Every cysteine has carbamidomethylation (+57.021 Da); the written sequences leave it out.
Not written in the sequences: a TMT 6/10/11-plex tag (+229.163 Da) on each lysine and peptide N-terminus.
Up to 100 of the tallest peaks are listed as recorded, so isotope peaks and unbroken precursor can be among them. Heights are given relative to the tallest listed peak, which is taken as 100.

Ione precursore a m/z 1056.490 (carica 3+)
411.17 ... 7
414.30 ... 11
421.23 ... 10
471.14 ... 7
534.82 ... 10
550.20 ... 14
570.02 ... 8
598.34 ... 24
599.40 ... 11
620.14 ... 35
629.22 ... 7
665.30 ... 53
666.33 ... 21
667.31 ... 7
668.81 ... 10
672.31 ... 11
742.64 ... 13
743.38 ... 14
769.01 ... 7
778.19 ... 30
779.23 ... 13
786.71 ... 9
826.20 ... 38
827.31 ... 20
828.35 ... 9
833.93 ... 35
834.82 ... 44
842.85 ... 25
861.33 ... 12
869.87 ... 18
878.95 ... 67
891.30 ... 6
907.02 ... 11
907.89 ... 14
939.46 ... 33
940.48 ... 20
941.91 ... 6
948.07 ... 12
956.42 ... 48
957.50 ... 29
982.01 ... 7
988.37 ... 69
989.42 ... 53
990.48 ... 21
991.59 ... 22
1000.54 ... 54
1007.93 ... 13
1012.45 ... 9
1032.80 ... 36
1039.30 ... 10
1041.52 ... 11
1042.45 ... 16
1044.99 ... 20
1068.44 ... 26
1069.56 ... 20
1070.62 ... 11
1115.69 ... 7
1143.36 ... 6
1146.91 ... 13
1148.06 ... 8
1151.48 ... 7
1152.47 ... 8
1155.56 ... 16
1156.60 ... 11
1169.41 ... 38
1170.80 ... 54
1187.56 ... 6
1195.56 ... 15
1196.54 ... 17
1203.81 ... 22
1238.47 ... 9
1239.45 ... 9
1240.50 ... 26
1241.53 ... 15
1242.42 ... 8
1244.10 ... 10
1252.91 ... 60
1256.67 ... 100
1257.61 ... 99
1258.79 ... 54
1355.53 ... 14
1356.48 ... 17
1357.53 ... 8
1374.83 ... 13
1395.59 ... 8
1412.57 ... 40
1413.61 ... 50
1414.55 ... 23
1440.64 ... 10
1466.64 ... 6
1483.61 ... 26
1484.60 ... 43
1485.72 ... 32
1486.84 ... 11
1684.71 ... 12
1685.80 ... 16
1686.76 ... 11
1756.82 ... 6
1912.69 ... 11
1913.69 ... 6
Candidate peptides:
* PSPSPMIESTPMSIAGDAT(+79.97)PLLDEMDR (confidence 99%)
Formula: C128[13C]4H217N31[15N]O49PS3 | Monoisotopic mass: 3166.4476 Da | Matched intensity: 54% | Cleavages seen: 21 of 26 | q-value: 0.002 | Source protein: Transcription elongation factor SPT6 (SUPT6H, Q7KZ85) | Measured neutral mass: 3166.448 Da | Residues the ladder does not order: P1-S2, P3-S4, P5-M6, M25-R27
Peak assignments: 414.30: b2, 421.23: y3, 550.20: y4, 598.34: b4, 599.40: b4 isotope, 629.22: y11-H3PO4++, 665.30: y5, 666.33: y5 isotope, 742.64: y13++, 778.19: y6, 779.23: y6 isotope, 786.71: b13++, 826.20: b6, 827.31: b6 isotope, 842.85: b14++ or y15++, 891.30: y7, 907.02: b16++, 907.89: y16++, 939.46: b7, 940.48: b7 isotope, 956.42: y17++, 988.37: y8, 989.42: y8 isotope, 1041.52: b19-H3PO4++ or y19-H2O++, 1068.44: b8, 1069.56: b8 isotope, 1146.91: b21-H3PO4++, 1151.48: y9-H2O, 1152.47: y9-NH3, 1155.56: b9, 1156.60: b9 isotope, 1169.41: y9, 1195.56: b21++, 1238.47: b10-H2O, 1240.50: y10, 1241.53: y10 isotope, 1256.67: b10, 1257.61: b10 isotope, 1355.53: y11, 1395.59: y12-NH3, 1412.57: y12, 1483.61: y13, 1484.60: b12, 1485.72: b12 isotope, 1684.71: b14, 1685.80: b14 isotope

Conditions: The analysed material came from Homo sapiens. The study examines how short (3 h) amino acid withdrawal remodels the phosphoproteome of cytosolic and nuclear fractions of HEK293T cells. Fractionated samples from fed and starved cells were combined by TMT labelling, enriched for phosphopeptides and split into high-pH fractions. Sample conditions: strain: HEK293T; material: cells; extract: phosphopeptide enrichment (Fe-NTA); fraction: 5. The proteins underwent trypsin digestion. Spectra were acquired by CID fragmentation; the instrument was Orbitrap Fusion Lumos. MS2 resolution: low (0.5 m/z tolerance).